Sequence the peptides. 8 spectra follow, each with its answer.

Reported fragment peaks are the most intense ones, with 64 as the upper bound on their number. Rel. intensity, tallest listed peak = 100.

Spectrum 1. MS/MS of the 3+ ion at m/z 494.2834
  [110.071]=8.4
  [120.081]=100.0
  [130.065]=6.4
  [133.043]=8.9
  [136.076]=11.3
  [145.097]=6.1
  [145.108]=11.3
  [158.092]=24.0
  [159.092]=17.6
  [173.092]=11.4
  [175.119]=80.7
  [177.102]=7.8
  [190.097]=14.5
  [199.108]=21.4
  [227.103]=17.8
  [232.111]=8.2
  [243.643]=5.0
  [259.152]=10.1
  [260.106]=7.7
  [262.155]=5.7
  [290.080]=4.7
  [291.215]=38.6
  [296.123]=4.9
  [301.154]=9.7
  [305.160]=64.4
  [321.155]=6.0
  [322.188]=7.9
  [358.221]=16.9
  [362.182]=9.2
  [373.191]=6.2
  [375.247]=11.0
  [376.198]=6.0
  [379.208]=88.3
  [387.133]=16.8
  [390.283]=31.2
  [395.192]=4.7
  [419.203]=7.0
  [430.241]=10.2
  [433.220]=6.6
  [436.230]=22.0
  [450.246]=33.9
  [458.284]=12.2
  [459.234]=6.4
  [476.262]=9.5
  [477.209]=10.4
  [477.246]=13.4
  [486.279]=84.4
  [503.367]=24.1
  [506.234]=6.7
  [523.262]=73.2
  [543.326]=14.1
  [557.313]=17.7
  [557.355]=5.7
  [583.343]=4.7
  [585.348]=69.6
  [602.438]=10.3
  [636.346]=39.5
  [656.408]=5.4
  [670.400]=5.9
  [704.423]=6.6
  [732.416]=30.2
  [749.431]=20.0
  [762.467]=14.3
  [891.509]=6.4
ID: (itraq4)-NVQVFLISGGFR (high)
Molecular formula: C66[13C]3H109N18[15N]O17 | Theoretical neutral mass: 1479.8320 Da | Protein's organism: Mus musculus | Precursor neutral mass: 1479.828 Da
Identified fragments: {"175.119": "y1", "322.188": "y2", "379.208": "y3", "436.230": "y4", "523.262": "y5", "636.346": "y6", "749.431": "y7", "259.152": "b1", "358.221": "b2", "486.279": "b3", "585.348": "b4", "732.416": "b5", "158.092": "y1-NH3", "305.160": "y2-NH3", "362.182": "y3-NH3", "419.203": "y4-NH3", "506.234": "y5-NH3", "458.284": "a3", "557.355": "a4", "704.423": "a5", "120.081": "immonium F", "145.108": "cleaved tag"}

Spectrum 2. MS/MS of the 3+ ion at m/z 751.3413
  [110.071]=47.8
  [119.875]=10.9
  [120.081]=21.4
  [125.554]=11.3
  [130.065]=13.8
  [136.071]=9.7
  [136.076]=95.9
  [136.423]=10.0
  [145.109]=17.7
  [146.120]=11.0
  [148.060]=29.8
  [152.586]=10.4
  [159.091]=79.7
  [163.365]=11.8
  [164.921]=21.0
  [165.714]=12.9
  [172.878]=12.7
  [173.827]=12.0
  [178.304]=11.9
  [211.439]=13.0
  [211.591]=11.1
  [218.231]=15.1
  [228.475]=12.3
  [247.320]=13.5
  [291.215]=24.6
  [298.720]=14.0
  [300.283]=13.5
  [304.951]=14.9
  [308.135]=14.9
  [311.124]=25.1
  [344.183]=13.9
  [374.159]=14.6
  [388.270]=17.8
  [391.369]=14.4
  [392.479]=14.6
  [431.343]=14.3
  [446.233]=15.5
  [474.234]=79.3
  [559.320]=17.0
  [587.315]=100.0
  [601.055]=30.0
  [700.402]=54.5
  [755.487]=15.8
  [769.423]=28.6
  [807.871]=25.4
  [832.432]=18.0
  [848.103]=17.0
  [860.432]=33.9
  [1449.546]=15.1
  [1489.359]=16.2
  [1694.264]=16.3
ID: (itraq4)-EAELLC(cam)WEDSAGHWLYE (fairly high)
Molecular formula: C99[13C]3H142N23[15N]O32S | Theoretical neutral mass: 2251.0014 Da | Precursor neutral mass: 2251.002 Da
Identified fragments: {"148.060": "y1", "311.124": "y2", "474.234": "b3", "587.315": "b4", "700.402": "b5", "860.432": "b6", "446.233": "a3", "559.320": "a4", "832.432": "a6", "110.071": "immonium H", "136.076": "immonium Y", "159.091": "immonium W", "145.109": "cleaved tag"}

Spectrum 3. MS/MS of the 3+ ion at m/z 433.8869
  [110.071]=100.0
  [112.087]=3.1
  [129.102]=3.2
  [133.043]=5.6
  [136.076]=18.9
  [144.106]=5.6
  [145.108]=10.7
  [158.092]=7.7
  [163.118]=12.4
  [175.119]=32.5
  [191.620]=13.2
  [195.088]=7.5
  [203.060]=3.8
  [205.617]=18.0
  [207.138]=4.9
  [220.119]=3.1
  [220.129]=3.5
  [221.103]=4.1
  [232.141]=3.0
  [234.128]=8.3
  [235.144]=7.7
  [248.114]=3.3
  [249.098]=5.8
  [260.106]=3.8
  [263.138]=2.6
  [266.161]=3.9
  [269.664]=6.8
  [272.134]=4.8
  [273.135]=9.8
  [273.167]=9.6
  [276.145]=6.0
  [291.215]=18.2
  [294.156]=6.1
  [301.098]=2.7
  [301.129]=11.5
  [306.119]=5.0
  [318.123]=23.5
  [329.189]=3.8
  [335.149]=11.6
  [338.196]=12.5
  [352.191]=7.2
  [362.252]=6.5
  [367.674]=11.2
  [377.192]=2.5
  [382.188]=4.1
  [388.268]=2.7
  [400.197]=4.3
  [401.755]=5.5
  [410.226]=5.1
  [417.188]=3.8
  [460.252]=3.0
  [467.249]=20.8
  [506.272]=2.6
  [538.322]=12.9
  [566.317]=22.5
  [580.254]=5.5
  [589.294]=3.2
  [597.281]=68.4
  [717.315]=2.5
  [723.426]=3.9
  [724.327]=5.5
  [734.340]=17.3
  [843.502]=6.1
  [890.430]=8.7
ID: (itraq4)-QHGVHYVC(cam)R (high)
Molecular formula: C53[13C]3H86N19[15N]O14S | Theoretical neutral mass: 1298.6424 Da | Protein's organism: Mus musculus | Precursor neutral mass: 1298.639 Da
Identified fragments: {"175.119": "y1", "335.149": "y2", "597.281": "y4", "734.340": "y5", "367.674": "y5²⁺", "890.430": "y7", "273.167": "b1", "410.226": "b2", "205.617": "b2²⁺", "467.249": "b3", "234.128": "b3²⁺", "566.317": "b4", "352.191": "b5²⁺", "158.092": "y1-NH3", "318.123": "y2-NH3", "417.188": "y3-NH3", "580.254": "y4-NH3", "717.315": "y5-NH3", "538.322": "a4", "195.088": "internal HG", "235.144": "internal YV-CO", "260.106": "internal VC(cam)", "263.138": "internal YV", "273.135": "internal HY-CO", "294.156": "internal HGV", "301.129": "internal HY", "400.197": "internal VHY", "110.071": "immonium H", "112.087": "immonium R-NH3", "133.043": "immonium C(cam)", "136.076": "immonium Y", "145.108": "cleaved tag"}

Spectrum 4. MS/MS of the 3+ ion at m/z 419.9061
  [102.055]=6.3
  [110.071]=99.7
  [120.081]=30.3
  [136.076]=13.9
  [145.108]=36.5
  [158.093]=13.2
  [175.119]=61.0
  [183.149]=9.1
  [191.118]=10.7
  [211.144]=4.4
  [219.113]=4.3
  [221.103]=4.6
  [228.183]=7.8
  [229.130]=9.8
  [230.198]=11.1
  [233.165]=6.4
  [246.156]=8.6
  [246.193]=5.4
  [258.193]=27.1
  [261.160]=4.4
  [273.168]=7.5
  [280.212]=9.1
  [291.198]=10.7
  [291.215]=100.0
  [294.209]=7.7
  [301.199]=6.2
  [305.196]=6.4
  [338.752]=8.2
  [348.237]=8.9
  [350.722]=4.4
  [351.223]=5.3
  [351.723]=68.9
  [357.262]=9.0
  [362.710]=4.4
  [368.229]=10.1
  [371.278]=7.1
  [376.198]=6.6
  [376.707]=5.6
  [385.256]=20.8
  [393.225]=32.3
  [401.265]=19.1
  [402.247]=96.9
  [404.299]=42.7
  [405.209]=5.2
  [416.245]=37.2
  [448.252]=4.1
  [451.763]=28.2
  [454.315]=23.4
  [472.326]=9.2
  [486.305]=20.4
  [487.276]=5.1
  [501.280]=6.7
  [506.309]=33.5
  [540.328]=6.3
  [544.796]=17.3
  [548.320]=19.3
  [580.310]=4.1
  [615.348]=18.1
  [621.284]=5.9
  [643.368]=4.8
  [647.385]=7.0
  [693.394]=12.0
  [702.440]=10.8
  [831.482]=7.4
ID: (itraq4)-LVEEHLFAR (high)
Molecular formula: C55[13C]3H92N15[15N]O15 | Theoretical neutral mass: 1256.6999 Da | Protein's organism: Mus musculus | Precursor neutral mass: 1256.696 Da
Identified fragments: {"175.119": "y1", "246.156": "y2", "393.225": "y3", "506.309": "y4", "643.368": "y5", "258.193": "b1", "357.262": "b2", "486.305": "b3", "615.348": "b4", "376.707": "b5²⁺", "158.093": "y1-NH3", "229.130": "y2-NH3", "376.198": "y3-NH3", "230.198": "a1", "102.055": "immonium E", "110.071": "immonium H", "120.081": "immonium F", "145.108": "cleaved tag"}

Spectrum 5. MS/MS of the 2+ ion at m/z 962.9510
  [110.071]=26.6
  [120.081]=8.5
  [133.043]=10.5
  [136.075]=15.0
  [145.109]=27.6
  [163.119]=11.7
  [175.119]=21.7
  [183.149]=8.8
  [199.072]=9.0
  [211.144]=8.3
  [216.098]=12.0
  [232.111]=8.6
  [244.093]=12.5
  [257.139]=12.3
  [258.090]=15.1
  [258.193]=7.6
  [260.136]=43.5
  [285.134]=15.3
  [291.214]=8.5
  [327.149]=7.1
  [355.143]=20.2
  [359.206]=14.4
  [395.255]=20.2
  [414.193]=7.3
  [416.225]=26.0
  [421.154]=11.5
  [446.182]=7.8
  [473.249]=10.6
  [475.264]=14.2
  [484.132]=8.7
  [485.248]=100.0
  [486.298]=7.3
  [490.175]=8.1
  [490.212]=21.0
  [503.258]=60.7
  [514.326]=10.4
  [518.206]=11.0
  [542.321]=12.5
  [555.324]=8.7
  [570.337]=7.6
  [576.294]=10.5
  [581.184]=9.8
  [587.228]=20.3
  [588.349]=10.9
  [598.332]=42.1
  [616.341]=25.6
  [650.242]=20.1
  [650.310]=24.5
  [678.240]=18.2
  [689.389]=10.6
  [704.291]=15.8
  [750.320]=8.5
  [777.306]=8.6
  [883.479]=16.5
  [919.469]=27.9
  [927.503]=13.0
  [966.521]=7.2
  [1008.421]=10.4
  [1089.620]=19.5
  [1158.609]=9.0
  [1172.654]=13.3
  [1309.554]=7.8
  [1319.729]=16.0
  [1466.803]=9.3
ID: (itraq4)-DVGSLPPC(cam)YC(cam)VTNEGL (fairly high)
Molecular formula: C79[13C]3H129N20[15N]O28S2 | Theoretical neutral mass: 1923.8828 Da | Protein's organism: Mus musculus | Precursor neutral mass: 1923.887 Da
Identified fragments: {"1309.554": "y11", "260.136": "b1", "359.206": "b2", "416.225": "b3", "503.258": "b4", "616.341": "b5", "485.248": "b4-H2O", "598.332": "b5-H2O", "475.264": "a4", "588.349": "a5", "355.143": "internal PPC(cam)", "421.154": "internal PC(cam)Y", "484.132": "internal C(cam)YC(cam)", "518.206": "internal PPC(cam)Y", "581.184": "internal PC(cam)YC(cam)", "678.240": "internal PPC(cam)YC(cam)", "777.306": "internal PPC(cam)YC(cam)V", "133.043": "immonium C(cam)", "136.075": "immonium Y", "145.109": "cleaved tag"}

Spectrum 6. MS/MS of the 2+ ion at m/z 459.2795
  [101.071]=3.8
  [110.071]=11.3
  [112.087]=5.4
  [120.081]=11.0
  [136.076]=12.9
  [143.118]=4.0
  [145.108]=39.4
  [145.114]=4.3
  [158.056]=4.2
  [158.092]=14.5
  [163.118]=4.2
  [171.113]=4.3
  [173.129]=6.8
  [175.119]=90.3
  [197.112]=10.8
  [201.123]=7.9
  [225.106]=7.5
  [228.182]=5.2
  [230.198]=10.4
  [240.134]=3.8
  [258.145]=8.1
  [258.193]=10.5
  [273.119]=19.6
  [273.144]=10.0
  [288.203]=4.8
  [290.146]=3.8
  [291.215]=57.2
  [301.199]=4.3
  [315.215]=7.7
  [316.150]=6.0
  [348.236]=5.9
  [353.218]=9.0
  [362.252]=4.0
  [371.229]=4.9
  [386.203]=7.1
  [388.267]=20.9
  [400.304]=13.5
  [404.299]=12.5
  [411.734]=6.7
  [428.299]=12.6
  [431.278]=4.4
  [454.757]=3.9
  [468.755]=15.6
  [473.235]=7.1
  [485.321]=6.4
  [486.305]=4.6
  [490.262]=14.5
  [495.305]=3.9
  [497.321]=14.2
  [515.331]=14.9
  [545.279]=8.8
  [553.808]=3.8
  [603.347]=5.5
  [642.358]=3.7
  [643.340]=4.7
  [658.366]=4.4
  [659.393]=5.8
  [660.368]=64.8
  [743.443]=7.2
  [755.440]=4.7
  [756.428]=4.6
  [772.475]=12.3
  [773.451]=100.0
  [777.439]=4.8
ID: (itraq4)-LGISLDR (high)
Molecular formula: C37[13C]3H72N11[15N]O12 | Theoretical neutral mass: 916.5464 Da | Protein's organism: Mus musculus | Precursor neutral mass: 916.544 Da
Identified fragments: {"175.119": "y1", "290.146": "y2", "490.262": "y4", "603.347": "y5", "660.368": "y6", "258.193": "b1", "315.215": "b2", "428.299": "b3", "515.331": "b4", "743.443": "b6", "158.092": "y1-NH3", "273.119": "y2-NH3", "386.203": "y3-NH3", "473.235": "y4-NH3", "642.358": "y6-H2O", "643.340": "y6-NH3", "497.321": "b4-H2O", "230.198": "a1", "400.304": "a3", "143.118": "internal GI-CO", "171.113": "internal GI", "173.129": "internal IS-CO", "201.123": "internal IS", "240.134": "internal GIS-H2O", "258.145": "internal GIS", "316.150": "internal SLD", "371.229": "internal GISL", "112.087": "immonium R-NH3", "145.108": "cleaved tag"}

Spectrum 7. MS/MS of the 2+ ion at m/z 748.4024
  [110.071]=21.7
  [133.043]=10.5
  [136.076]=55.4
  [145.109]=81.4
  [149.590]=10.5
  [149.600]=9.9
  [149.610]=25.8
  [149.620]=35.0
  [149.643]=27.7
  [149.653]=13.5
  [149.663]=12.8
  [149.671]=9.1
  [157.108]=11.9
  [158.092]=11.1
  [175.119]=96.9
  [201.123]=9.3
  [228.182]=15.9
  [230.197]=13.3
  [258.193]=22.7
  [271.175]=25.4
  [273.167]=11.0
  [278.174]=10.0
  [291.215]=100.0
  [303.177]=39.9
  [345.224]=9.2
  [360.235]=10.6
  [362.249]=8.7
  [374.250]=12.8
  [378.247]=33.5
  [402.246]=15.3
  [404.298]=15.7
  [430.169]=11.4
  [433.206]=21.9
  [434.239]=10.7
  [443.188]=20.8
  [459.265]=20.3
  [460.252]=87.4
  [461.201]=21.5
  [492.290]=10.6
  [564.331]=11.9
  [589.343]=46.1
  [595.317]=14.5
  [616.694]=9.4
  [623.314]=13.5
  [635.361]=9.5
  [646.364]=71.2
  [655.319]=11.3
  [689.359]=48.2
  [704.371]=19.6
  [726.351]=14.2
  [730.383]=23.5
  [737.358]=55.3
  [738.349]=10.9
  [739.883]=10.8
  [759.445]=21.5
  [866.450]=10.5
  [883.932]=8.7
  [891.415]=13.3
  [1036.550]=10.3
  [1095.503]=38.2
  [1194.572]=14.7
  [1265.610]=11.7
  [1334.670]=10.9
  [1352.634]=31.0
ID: (itraq4)-LSDYNIGPNSK(itraq4) (high)
Molecular formula: C60[13C]6H106N16[15N]2O21 | Theoretical neutral mass: 1494.7922 Da | Precursor neutral mass: 1494.790 Da
Identified fragments: {"291.215": "y1", "378.247": "y2", "492.290": "y3", "589.343": "y4", "646.364": "y5", "759.445": "y6", "1036.550": "y8", "258.193": "b1", "345.224": "b2", "460.252": "b3", "623.314": "b4", "737.358": "b5", "360.235": "y2-H2O", "230.197": "a1", "595.317": "a4", "739.883": "prec-NH3²⁺", "136.076": "immonium Y", "145.109": "cleaved tag"}

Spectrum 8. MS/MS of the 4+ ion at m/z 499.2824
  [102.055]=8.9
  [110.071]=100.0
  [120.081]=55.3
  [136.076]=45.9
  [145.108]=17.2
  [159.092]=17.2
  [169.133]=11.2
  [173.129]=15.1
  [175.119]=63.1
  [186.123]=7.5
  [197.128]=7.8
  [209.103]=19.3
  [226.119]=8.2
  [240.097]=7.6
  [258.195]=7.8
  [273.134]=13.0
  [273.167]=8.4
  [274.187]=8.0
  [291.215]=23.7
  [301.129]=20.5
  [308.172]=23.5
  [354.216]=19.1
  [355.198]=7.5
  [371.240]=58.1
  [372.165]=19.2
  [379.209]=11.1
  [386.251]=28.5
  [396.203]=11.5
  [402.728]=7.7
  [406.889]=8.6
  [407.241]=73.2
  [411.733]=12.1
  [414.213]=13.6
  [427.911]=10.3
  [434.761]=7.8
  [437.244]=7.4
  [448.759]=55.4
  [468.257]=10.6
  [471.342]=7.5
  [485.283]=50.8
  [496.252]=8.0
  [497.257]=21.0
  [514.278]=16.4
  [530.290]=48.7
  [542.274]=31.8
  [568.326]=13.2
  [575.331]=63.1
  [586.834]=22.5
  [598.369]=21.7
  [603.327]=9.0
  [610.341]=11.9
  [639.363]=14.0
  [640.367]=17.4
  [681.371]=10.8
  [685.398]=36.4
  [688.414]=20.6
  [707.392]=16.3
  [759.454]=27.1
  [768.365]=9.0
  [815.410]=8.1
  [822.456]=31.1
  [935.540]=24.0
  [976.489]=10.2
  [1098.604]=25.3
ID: (itraq4)-YVPALAHYIHSLNPVR (high)
Molecular formula: C91[13C]3H144N25[15N]O22 | Theoretical neutral mass: 1993.1020 Da | Protein's organism: Mus musculus | Precursor neutral mass: 1993.100 Da
Identified fragments: {"175.119": "y1", "274.187": "y2", "371.240": "y3", "186.123": "y3²⁺", "485.283": "y4", "598.369": "y5", "685.398": "y6", "822.456": "y7", "411.733": "y7²⁺", "935.540": "y8", "1098.604": "y9", "308.172": "b1", "407.241": "b2", "575.331": "b4", "688.414": "b5", "759.454": "b6", "448.759": "b7²⁺", "530.290": "b8²⁺", "586.834": "b9²⁺", "437.244": "b10³⁺", "354.216": "y3-NH3", "468.257": "y4-NH3", "402.728": "y7-H2O²⁺", "169.133": "internal VP-CO", "197.128": "internal VP", "209.103": "internal AH", "273.134": "internal HY-CO", "301.129": "internal HY", "372.165": "internal AHY", "414.213": "internal HYI", "110.071": "immonium H", "136.076": "immonium Y", "145.108": "cleaved tag"}

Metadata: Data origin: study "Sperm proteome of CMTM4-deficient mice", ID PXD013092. The sample is from Mus musculus. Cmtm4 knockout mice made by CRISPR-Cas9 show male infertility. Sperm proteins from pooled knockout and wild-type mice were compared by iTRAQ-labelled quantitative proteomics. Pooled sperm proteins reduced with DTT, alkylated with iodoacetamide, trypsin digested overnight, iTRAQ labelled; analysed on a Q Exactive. Experimental condition: material: sperm; itraq mix: Cmtm4 knockout and wild type. Cleavage enzyme: trypsin. Instrument | Q Exactive.